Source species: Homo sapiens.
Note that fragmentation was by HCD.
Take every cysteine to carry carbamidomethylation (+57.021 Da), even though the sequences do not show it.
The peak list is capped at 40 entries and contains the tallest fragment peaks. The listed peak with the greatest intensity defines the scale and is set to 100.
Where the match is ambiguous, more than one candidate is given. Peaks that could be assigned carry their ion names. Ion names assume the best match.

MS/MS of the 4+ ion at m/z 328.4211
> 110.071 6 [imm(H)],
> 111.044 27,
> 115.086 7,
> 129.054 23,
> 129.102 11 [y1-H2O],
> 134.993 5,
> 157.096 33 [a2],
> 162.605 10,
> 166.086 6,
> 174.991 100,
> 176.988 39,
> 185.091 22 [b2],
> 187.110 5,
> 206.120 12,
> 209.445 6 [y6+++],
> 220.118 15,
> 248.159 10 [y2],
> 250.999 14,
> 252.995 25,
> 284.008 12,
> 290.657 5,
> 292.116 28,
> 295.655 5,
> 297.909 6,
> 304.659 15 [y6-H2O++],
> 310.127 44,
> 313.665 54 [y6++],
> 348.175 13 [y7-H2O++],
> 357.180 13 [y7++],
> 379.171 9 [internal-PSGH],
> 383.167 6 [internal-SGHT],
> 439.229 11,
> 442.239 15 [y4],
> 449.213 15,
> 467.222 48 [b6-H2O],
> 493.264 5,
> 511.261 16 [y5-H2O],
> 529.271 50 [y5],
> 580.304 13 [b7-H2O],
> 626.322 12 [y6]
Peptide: SPAGTALSPSGHTK
Confidence: probable, 90%
Runners-up: none
Chemical formula: C55H91N17O20 | Precursor error: -5.6 ppm | Protein: Pyrroline-5-carboxylate reductase 1, mitochondrial (PYCR1, P32322) | Taxon: Homo sapiens | Precursor neutral mass: 1309.655 Da | Order not shown by the fragments: S1-P2, A3-L7, G11-H12, T13-K14